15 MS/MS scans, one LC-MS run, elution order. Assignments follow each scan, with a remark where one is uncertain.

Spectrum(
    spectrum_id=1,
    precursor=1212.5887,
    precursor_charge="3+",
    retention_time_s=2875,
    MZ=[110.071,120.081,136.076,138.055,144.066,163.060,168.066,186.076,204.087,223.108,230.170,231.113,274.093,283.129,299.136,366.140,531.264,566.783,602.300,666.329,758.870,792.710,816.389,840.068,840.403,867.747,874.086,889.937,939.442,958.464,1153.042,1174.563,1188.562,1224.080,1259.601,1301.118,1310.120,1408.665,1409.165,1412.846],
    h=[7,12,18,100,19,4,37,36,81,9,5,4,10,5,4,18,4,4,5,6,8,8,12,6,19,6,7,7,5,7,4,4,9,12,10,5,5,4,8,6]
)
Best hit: (tmt)-RAMANC(cam)QAAQGQYVHTGSSGAAATQSLFTASYT - highly likely, 90%
Identified fragments:
110.071 H immonium
120.081 F immonium
136.076 Y immonium
230.170 whole tag
283.129 y2
531.264 b7 2+
566.783 b8 2+
602.300 b9 2+
666.329 b10 2+
758.870 b12 2+
840.403 b13 2+
889.937 b14 2+
958.464 b15 2+
1153.042 b20 2+
1188.562 b21 2+
1224.080 b22 2+
1259.601 b23 2+
1301.118 b24-H2O 2+
1310.120 b24 2+
1408.665 b26-H2O 2+
1409.165 b26-NH3 2+

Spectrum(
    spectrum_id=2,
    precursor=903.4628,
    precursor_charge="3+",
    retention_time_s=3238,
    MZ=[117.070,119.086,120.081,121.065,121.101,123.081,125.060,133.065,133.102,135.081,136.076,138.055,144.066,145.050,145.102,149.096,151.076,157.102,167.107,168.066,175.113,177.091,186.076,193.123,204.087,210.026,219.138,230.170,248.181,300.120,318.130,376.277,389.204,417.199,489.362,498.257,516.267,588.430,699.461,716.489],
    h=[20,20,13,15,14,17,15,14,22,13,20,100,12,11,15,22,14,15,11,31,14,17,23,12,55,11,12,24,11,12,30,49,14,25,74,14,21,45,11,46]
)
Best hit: TTDVVVAGEFDQGSDEENVQVLK(tmt) - highly likely, 90%
Identified fragments:
120.081 F immonium
230.170 whole tag
300.120 b3-H2O
318.130 b3
376.277 y1
389.204 a4
417.199 b4
489.362 y2
498.257 b5-H2O
516.267 b5
588.430 y3
699.461 y4-NH3
716.489 y4

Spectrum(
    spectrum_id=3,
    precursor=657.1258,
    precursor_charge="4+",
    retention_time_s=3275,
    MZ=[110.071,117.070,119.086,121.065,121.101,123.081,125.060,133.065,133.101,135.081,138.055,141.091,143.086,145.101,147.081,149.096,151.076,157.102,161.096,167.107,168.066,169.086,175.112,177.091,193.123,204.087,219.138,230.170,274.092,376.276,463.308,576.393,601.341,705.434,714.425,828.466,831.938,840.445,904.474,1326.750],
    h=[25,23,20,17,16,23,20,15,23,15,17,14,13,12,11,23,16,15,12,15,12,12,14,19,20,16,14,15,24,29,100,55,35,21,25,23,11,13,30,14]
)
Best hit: (tmt)-IEELNTQVAVHSEQIQ(deam)ISK(tmt) - about even, 55% or (tmt)-IEELNTQVAVHSEQIQISK(tmt) with an M+1 precursor - about even, 40%
Deamidation and a 13C precursor both add about 1 Da.
Identified fragments under the best match:
110.071 H immonium
230.170 whole tag
376.276 y1
463.308 y2
576.393 y3
601.341 b3
705.434 y4
714.425 b4
828.466 b5
831.938 b13-NH3 2+
840.445 b13 2+
904.474 b14 2+
1326.750 b10

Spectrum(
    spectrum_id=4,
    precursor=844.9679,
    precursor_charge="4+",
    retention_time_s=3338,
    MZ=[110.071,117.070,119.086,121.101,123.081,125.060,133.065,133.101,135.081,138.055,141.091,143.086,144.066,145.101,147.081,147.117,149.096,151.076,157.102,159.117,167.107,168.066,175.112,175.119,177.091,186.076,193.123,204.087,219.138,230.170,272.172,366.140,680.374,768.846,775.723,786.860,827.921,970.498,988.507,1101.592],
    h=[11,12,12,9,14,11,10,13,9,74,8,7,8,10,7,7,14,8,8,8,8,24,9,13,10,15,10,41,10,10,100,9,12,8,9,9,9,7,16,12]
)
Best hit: STTLRVDQSILTGESVSVIK(tmt)HTDPVPDPR - about even, 60%
Identified fragments:
110.071 H immonium
175.119 y1
230.170 whole tag
272.172 y2
680.374 y6
970.498 b9-H2O
988.507 b9
1101.592 b10

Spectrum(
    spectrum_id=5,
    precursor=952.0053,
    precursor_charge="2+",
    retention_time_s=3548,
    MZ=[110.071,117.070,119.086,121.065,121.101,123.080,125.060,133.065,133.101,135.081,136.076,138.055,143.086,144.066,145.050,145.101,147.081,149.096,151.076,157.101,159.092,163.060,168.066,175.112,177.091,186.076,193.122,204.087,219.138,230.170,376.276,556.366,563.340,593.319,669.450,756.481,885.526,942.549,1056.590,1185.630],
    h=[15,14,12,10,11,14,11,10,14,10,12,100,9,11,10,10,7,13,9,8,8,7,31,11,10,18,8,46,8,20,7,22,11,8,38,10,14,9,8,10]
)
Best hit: (tmt)-GVGIISEGNETVEDIAA - highly likely, 90%
Identified fragments:
230.170 whole tag
556.366 b4
669.450 b5
756.481 b6
885.526 b7
942.549 b8
1056.590 b9
1185.630 b10

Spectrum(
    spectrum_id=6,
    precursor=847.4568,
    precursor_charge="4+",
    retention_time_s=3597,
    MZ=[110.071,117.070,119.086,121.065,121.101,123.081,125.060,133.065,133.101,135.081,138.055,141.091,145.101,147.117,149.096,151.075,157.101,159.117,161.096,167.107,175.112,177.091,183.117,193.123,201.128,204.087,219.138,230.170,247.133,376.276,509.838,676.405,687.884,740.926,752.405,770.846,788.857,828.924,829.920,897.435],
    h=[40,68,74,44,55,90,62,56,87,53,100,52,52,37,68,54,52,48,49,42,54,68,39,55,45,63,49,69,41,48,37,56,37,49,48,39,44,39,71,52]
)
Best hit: (tmt)-VVRNEFTLGEEC(cam)ELETMTGEK(tmt)VK(tmt) with an M+1 precursor - less likely, 35% or (tmt)-VVRN(deam)EFTLGEEC(cam)ELETMTGEK(tmt)VK(tmt) - less likely, 10%
Deamidation and a 13C precursor both add about 1 Da.
Identified fragments under the best match:
230.170 whole tag
376.276 y1
509.838 y5 2+
676.405 y8 2+
687.884 b10 2+
740.926 y9 2+
752.405 b11 2+

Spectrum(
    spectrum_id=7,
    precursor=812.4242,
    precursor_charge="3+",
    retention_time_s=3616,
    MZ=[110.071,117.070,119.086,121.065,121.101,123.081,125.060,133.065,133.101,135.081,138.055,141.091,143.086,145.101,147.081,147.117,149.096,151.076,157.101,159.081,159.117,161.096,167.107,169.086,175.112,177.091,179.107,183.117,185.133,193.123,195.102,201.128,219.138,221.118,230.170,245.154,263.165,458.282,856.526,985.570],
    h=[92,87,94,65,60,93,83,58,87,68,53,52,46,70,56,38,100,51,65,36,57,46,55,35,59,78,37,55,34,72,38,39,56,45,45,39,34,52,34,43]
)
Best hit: (tmt)-IN(deam)GYSISSC(cam)THEEVINLIR - about even, 60% or (tmt)-EVFQIASNDHDAAINRYSR - less likely, 5%
More than one peptide fits the precursor and some of the fragments.
Identified fragments under the best match:
110.071 H immonium
230.170 whole tag
458.282 b2
856.526 y7
985.570 y8

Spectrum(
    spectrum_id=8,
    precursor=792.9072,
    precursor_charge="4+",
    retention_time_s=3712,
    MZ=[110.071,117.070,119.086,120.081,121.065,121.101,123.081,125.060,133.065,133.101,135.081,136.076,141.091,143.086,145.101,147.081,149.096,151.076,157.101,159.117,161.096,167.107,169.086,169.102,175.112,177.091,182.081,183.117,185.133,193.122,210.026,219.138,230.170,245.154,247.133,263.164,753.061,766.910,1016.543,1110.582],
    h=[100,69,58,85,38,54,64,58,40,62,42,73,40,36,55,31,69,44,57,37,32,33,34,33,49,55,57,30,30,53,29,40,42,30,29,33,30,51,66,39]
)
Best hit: (tmt)-ASQLTSERDTLTIVTADHSHVFSFGGY - about even, 50%
Identified fragments:
110.071 H immonium
120.081 F immonium
136.076 Y immonium
182.081 y1
230.170 whole tag
766.910 b12 2+
1016.543 b17 2+

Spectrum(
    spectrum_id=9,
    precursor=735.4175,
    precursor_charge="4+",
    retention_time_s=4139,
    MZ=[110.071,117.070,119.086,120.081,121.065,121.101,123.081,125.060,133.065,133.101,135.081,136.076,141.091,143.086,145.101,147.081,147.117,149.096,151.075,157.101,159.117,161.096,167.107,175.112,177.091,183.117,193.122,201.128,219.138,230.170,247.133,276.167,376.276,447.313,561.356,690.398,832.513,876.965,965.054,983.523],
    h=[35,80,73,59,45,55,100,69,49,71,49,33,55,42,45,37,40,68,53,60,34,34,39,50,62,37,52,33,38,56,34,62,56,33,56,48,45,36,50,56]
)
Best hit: (tmt)-VIATFAC(cam)SGEK(tmt)EVN(deam)LAVENAK(tmt) - about even, 40% or (tmt)-VIATFAC(cam)SGEK(tmt)EVNLAVENAK(tmt) with an M+1 precursor - less likely, 5%
Deamidation and a 13C precursor both add about 1 Da.
Identified fragments under the best match:
120.081 F immonium
230.170 whole tag
376.276 y1
447.313 y2
561.356 y3
690.398 y4
832.513 b6
983.523 b14 2+

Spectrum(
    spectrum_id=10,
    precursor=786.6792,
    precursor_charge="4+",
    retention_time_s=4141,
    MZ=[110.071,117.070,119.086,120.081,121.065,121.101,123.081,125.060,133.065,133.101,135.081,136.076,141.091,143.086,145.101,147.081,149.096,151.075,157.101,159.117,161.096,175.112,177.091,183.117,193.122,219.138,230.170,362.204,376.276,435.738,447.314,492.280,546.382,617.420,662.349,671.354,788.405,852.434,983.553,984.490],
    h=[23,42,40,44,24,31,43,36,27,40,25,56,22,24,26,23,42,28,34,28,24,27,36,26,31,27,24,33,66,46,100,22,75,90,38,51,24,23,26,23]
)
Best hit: (tmt)-Q(deam)IHNFISTSTFSQYTVVDDIAVAK(tmt) - about even, 60% or (tmt)-QIHN(deam)FISTSTFSQYTVVDDIAVAK(tmt) - less likely, 25%
The fragments leave the site open.
Identified fragments under the best match:
110.071 H immonium
120.081 F immonium
136.076 Y immonium
230.170 whole tag
362.204 b4 2+
376.276 y1
435.738 b5 2+
447.314 y2
492.280 b6 2+
546.382 y3
617.420 y4
671.354 b10-H2O 2+
788.405 b12-H2O 2+
852.434 b13-H2O 2+
983.553 b6
984.490 b15-H2O 2+

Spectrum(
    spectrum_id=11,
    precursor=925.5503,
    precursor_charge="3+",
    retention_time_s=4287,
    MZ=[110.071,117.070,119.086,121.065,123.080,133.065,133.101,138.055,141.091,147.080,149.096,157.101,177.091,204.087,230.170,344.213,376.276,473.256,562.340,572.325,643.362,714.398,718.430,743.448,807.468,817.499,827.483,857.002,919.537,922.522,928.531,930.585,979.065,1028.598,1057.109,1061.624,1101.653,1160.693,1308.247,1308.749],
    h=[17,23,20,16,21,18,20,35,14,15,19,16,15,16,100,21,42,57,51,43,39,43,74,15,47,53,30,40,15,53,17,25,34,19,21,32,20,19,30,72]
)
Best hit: (tmt)-NEVAALTAAGK(tmt)EVMIVGVGEK(tmt) with an M+1 precursor - almost certain, 99%
Identified fragments:
230.170 whole tag
344.213 b1
376.276 y1
473.256 b2
562.340 y3
572.325 b3
643.362 b4
714.398 b5
718.430 y5
807.468 b12 2+
817.499 y6
827.483 b6
857.002 b13 2+
919.537 precursor-NH3 3+
922.522 b14 2+
928.531 b7
930.585 y7
979.065 b15 2+
1028.598 b16 2+
1057.109 b17 2+
1061.624 y8
1101.653 y18 2+
1160.693 y9

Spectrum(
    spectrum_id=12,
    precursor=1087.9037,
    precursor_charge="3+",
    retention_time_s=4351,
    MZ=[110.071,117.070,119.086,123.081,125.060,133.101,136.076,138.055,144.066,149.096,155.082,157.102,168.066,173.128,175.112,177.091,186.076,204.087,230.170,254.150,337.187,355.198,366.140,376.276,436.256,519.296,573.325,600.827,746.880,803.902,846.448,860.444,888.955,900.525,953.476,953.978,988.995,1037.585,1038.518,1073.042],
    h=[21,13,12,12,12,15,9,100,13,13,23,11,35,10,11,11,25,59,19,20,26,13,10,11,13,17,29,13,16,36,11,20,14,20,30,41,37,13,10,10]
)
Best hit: (tmt)-ILTVEDHYYEGGIGEAVSAAVVGEPGVTVT - highly likely, 90%
Identified fragments:
110.071 H immonium
136.076 Y immonium
230.170 whole tag
254.150 internal-PGV
355.198 internal-PGVT
519.296 b7 2+
573.325 y6
600.827 b8 2+
746.880 b10 2+
803.902 b12 2+
860.444 b13 2+
888.955 b14 2+
900.525 b6
953.476 b15 2+
953.978 b15 2+ M+1
988.995 b16 2+
1037.585 b7
1073.042 b18-H2O 2+

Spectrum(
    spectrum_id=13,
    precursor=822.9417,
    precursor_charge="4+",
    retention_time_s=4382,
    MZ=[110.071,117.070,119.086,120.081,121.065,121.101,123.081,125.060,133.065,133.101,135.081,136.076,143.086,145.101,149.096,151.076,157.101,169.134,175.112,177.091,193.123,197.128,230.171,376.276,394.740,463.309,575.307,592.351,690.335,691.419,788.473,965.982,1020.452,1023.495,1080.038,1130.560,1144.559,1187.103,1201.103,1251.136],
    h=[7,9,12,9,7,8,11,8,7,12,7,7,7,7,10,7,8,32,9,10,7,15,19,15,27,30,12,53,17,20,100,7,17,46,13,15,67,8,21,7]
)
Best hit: (tmt)-MVDDGSGEVQVWRIEDLELVPVESK(tmt) with an M+1 precursor - almost certain, 99%
Identified fragments:
169.134 internal-VP-CO
197.128 internal-VP
230.171 whole tag
376.276 y1
394.740 y5 2+
463.309 y2
575.307 b3
592.351 y3
690.335 b4
691.419 y4
788.473 y5
965.982 b15 2+
1020.452 b8
1023.495 b16 2+
1080.038 b17 2+
1144.559 b18 2+
1201.103 b19 2+

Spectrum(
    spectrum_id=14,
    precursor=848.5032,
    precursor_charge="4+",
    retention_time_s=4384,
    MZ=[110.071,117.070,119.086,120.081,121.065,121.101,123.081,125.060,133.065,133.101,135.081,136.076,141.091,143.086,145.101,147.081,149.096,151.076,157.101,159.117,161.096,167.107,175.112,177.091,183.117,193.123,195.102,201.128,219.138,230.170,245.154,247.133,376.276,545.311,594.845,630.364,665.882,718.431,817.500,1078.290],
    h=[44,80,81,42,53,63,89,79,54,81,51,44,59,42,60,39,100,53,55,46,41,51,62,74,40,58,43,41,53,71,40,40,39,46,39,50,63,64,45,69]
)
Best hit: (tmt)-QMK(tmt)NEVAALTAAGK(tmt)EVMIVGVGEK(tmt) with an M+1 precursor - highly likely, 90%
Identified fragments:
230.170 whole tag
376.276 y1
545.311 b5 2+
594.845 b6 2+
630.364 b7 2+
665.882 b8 2+
718.431 y5
817.500 y6

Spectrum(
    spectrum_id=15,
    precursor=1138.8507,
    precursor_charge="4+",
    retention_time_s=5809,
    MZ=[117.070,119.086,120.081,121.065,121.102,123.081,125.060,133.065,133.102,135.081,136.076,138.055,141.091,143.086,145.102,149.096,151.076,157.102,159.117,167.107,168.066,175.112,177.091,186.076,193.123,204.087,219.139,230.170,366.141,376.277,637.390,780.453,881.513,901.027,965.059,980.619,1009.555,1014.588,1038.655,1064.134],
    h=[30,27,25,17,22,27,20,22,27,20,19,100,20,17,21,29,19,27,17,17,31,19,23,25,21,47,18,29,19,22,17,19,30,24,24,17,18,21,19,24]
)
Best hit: (tmt)-DLDK(tmt)AITVSSALQAGVVWVNC(cam)YMMLSAQC(cam)PFGGFK(tmt) with an M+1 precursor - about even, 40% or (tmt)-DLDK(tmt)AITVSSALQAGVVWVN(deam)C(cam)YMMLSAQC(cam)PFGGFK(tmt) - less likely, 15%
Deamidation and a 13C precursor both add about 1 Da.
Identified fragments under the best match:
120.081 F immonium
136.076 Y immonium
230.170 whole tag
376.277 y1
637.390 y4
780.453 b11 2+
881.513 y6
901.027 b13 2+
965.059 b15 2+
1014.588 b16 2+
1064.134 b17 2+

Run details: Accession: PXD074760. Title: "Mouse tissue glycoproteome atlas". Organism of origin: Mus musculus. This study builds a tissue-resolved N-glycoproteome and proteome atlas of adult male and female C57BL/6N mice across 19 tissues to find sex-linked glycosylation differences. For each tissue, digests from five male and five female mice plus a pooled reference were TMT11plex-labelled, then analysed as HILIC-enriched glycopeptide and unenriched peptide fractions. Sample details: strain: C57BL/6N; material: small intestine; extract: glycopeptide enriched (ZIC-HILIC); sex: 5 male and 5 female mice plus pooled reference in one TMT set. Proteolytic enzyme: trypsin. Recorded with HCD fragmentation (instrument: Orbitrap Exploris 240).